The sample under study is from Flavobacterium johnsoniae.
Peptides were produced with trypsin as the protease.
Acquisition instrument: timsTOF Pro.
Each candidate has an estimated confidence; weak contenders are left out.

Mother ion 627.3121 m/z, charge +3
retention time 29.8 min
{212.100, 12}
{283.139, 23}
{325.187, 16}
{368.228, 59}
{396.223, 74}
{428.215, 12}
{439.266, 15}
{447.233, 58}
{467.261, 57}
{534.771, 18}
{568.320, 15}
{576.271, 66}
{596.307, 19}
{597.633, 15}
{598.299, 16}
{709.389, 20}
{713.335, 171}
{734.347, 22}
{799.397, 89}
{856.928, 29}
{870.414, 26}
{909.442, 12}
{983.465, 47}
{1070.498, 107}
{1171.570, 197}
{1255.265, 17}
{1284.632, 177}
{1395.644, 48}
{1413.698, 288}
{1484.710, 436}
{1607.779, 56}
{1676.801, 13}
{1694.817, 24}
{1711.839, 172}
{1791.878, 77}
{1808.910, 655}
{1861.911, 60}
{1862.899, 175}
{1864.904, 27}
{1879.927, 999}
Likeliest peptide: APNLAELTSNGVHEGTNR - secure, 99%
Mods: none
Molecular formula: C77H126N26O29
Theoretical neutral mass: 1878.9184 Da
Matched intensity: 84%
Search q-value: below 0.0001
Measured neutral mass: 1878.914 Da
Matched peaks: b3 (283.139); internal PNL (325.187); a4 (368.228); b4 (396.223); internal NLAE (428.215); a5 (439.266); y4 (447.233); b5 (467.261); y5 (576.271); b6 (596.307); b7 (709.389); y6 (713.335); y14-NH3(2+) (734.347); y15(2+) (799.397); y9 (983.465); y10 (1070.498); y12 (1284.632); y13-H2O (1395.644); y13 (1413.698); y14 (1484.710); y16-NH3 (1694.817); y16 (1711.839); y17-NH3 (1791.878); y17 (1808.910); precursor (1879.927)